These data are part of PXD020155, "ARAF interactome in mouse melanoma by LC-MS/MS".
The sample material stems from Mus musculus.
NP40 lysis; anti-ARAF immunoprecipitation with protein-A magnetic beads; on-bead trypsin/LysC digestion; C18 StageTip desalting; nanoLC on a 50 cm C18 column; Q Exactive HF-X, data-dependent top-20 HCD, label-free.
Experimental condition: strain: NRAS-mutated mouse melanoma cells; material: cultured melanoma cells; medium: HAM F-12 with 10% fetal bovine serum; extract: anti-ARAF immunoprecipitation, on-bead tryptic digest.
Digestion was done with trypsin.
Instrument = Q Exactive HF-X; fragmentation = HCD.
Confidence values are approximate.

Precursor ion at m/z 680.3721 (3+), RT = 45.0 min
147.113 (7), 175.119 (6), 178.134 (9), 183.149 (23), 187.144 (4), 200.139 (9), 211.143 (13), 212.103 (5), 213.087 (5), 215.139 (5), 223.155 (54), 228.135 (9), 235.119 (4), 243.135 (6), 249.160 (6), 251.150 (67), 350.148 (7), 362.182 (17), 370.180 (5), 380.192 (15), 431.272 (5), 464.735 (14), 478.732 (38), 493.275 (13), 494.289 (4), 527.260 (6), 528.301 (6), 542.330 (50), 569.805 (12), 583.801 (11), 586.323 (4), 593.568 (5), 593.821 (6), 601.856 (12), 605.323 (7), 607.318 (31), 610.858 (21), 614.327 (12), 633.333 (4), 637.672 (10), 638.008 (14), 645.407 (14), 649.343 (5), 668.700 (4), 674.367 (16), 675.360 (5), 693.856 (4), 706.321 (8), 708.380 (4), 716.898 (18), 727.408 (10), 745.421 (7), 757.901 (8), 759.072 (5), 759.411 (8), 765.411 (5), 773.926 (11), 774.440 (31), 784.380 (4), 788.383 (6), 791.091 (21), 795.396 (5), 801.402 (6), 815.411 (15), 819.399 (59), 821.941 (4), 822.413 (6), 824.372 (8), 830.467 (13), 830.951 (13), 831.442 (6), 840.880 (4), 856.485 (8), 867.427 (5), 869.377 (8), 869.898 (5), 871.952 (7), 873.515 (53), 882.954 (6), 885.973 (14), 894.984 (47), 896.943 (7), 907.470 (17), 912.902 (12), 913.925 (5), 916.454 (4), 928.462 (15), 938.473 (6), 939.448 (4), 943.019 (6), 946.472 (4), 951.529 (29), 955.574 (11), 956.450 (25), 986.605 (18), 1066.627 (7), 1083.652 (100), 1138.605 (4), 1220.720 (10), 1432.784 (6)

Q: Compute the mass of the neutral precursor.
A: It is 2038.094 Da, since (m/z − 1.00728) × 3 gives that value.

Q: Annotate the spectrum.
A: y9 (1083.652) | b2 (251.150) | b7 (819.399) | a2 (223.155) | y7 (873.515) | y9²⁺ (542.330) | y15²⁺ (894.984) | b8²⁺ (478.732) | b5 (607.318) | y6 (774.440) | y16²⁺ (951.529) | b8 (956.450) | int. PI-CO (183.149) | y10²⁺ (610.858) | y12²⁺ (716.898) | y8 (986.605) | b3-H2O (362.182) | p-H2O³⁺ (674.367) | b3 (380.192) | a8 (928.462) | y5 (645.407) | y15-H2O²⁺ (885.973) | int. PI (211.143) | b4 (493.275) | y14²⁺ (830.467) | y10-H2O²⁺ (601.856) | y13²⁺ (773.926) | b10²⁺ (583.801) | y10 (1220.720) | int. IN-CO (200.139) | int. IN (228.135) | y7-NH3 (856.485) | int. PDH (350.148) | y1 (147.113) | y9-NH3 (1066.627) | int. LE (243.135) | b9²⁺ (527.260) | y16-NH3²⁺ (943.019) | y12 (1432.784) | y13-NH3²⁺ (765.411) | y3 (431.272) | int. NP (212.103) | int. TL (215.139) | int. PD (213.087) | b11²⁺ (633.333) | y12-NH3²⁺ (708.380) | int. HP (235.119) | int. TL-CO (187.144) | y14-NH3²⁺ (821.941)

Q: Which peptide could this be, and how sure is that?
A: HLEINPDHPIVETLRQK [confident, 99%]

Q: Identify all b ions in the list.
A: b2, b3, b4, b5, b7, b8, b9, b10 and b11.

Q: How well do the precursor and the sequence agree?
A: Theory gives m/z 680.3726; the error is then -0.7 ppm.

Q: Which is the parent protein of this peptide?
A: Heat shock protein HSP 90-beta (Hsp90ab1, P11499), residues 625 to 641.